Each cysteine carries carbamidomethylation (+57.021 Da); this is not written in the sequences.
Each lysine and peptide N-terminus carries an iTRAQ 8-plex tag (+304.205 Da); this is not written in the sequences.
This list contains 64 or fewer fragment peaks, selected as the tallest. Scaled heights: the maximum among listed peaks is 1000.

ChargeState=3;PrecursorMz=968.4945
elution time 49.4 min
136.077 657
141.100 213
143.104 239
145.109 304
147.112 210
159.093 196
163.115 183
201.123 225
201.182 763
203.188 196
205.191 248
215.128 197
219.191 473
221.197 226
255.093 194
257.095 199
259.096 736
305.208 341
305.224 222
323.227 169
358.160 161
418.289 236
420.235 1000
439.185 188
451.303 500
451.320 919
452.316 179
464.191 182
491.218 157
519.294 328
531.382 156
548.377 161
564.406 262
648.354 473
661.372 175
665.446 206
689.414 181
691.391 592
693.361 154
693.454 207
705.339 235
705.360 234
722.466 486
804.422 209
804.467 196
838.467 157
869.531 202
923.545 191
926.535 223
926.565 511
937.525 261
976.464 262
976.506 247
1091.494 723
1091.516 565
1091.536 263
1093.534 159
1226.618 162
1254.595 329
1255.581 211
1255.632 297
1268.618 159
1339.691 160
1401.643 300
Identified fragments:
m/z 136.077: imm(Y)
m/z 420.235: b(1)
m/z 451.320: y(1)
m/z 564.406: y(2)
m/z 648.354: b(3)
m/z 665.446: y(3)
m/z 705.360: b(4)
m/z 722.466: y(4)
m/z 869.531: y(5)
m/z 926.565: y(6)
m/z 976.506: b(7)
m/z 1091.516: b(8)
m/z 1091.536: y(18)-NH3 2+
m/z 1254.595: b(9)
m/z 1401.643: b(10)
Possible peptides:
1. DVEGVGDDYFFGSGDLGFGTIK (confidence 99%)
Precursor mass error: +4.5 ppm
Bonds covered: 13 of 21

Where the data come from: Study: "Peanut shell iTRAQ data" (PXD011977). The sample under study is from Arachis hypogaea. Experimental condition: run type: fraction series; material: shell; extract: high-pH reversed-phase peptide fraction; itraq channels: mixed treatment conditions. Protein cleavage by trypsin. Source instrument: TripleTOF 5600.